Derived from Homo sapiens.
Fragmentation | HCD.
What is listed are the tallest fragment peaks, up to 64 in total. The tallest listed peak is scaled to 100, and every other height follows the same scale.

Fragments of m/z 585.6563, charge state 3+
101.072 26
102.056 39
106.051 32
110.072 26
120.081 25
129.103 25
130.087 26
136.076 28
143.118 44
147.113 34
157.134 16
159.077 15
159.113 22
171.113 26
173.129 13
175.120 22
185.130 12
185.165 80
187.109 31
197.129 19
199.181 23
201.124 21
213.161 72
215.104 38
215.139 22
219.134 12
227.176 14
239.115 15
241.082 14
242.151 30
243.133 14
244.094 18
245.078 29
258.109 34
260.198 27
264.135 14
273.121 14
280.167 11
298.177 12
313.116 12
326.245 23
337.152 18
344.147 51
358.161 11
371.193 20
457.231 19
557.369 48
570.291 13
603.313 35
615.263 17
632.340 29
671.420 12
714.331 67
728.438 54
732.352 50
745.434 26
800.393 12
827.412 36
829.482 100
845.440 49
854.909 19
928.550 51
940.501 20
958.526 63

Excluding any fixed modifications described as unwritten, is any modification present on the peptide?
Yes, this peptide has deamidation on Q3.

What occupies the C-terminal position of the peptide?
Lysine (K).

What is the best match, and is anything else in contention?
VDQ(+0.98)IQEIVTGNPTVIK (0.99)

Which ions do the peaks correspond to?
y1 at 147.113 | y2 at 260.198 | y5 at 557.369 | y7 at 728.438 | y8 at 829.482 | y9 at 928.550 | b2 at 215.104 | b3 at 344.147 | b4 at 457.231 | b6 at 714.331 | b7 at 827.412 | y1-H2O at 129.103 | y1-NH3 at 130.087 | a2 at 187.109 | int(TGN) at 273.121 | int(PTV-H2O) at 280.167 | int(PTV) at 298.177 | int(DQ(+0.98)I) at 358.161 | int(Q(+0.98)IQ) at 371.193 | imm(Q) at 101.072 | imm(E) at 102.056

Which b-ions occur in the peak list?
b2, b3, b4, b6 and b7.

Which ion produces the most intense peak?
The ion at m/z 829.482 is y8, corresponding to the last 8 residues (TGNPTVIK), charge 1+.

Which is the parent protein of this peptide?
Ras GTPase-activating-like protein IQGAP1 (IQGAP1, P46940), residues 1038 to 1053.